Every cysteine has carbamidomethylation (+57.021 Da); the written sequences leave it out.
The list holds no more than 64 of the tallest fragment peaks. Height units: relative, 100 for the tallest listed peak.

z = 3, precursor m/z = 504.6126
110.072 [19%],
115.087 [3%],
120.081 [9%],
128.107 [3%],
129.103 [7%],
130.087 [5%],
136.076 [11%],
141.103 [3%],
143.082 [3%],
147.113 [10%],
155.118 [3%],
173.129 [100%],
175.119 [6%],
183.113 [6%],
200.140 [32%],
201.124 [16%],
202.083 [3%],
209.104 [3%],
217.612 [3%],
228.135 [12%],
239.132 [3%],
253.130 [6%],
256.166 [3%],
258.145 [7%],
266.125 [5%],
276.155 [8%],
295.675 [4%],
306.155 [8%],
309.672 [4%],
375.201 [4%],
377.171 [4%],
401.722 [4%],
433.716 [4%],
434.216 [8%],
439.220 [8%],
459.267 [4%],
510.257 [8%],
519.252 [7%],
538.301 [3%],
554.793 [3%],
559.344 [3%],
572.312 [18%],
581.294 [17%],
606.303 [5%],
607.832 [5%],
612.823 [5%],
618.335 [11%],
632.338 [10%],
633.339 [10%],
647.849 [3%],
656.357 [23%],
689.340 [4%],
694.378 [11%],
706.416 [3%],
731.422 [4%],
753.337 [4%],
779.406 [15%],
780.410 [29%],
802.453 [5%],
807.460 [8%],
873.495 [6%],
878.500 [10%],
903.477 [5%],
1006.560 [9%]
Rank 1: SLPAHQALLAAYEK
P(correct): 99%
Molecular formula: C69H110N18O20
Calculated monoisotopic mass: 1510.8144 Da
Protein: 30S ribosomal protein S12 methylthiotransferase accessory factor YcaO (GPY51_05545, A0A6L9JJS7)
Residues: 562-575
Measured neutral mass: 1510.816 Da
Interpreted peaks:
110.072 [19%] imm(H),
115.087 [3%] internal AA-CO,
120.081 [9%] ?,
128.107 [3%] ?,
129.103 [7%] y1-H2O,
130.087 [5%] y1-NH3,
136.076 [11%] imm(Y),
141.103 [3%] ?,
143.082 [3%] internal AA,
147.113 [10%] y1,
155.118 [3%] ?,
173.129 [100%] a2,
175.119 [6%] ?,
183.113 [6%] b2-H2O,
200.140 [32%] ?,
201.124 [16%] b2,
202.083 [3%] ?,
209.104 [3%] internal AH,
217.612 [3%] ?,
228.135 [12%] ?,
239.132 [3%] ?,
253.130 [6%] ?,
256.166 [3%] internal LAA,
258.145 [7%] y2-H2O,
266.125 [5%] internal HQ,
276.155 [8%] y2,
295.675 [4%] ?,
306.155 [8%] internal PAH,
309.672 [4%] ?,
375.201 [4%] ?,
377.171 [4%] ?,
401.722 [4%] ?,
433.716 [4%] ?,
434.216 [8%] internal PAHQ,
439.220 [8%] y3,
459.267 [4%] ?,
510.257 [8%] y4,
519.252 [7%] ?,
538.301 [3%] ?,
554.793 [3%] ?,
559.344 [3%] ?,
572.312 [18%] y10(2+),
581.294 [17%] y5,
606.303 [5%] ?,
607.832 [5%] y11(2+),
612.823 [5%] ?,
618.335 [11%] internal PAHQAL,
632.338 [10%] ?,
633.339 [10%] ?,
647.849 [3%] y12-NH3(2+),
656.357 [23%] y12(2+),
689.340 [4%] ?,
694.378 [11%] y6,
706.416 [3%] ?,
731.422 [4%] ?,
753.337 [4%] ?,
779.406 [15%] ?,
780.410 [29%] ?,
802.453 [5%] ?,
807.460 [8%] y7,
873.495 [6%] ?,
878.500 [10%] y8,
903.477 [5%] ?,
1006.560 [9%] y9

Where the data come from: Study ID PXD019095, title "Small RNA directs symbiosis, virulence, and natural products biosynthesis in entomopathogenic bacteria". The sample was taken from Photorhabdus laumondii. The protease here was trypsin. Which instrument? Q Exactive.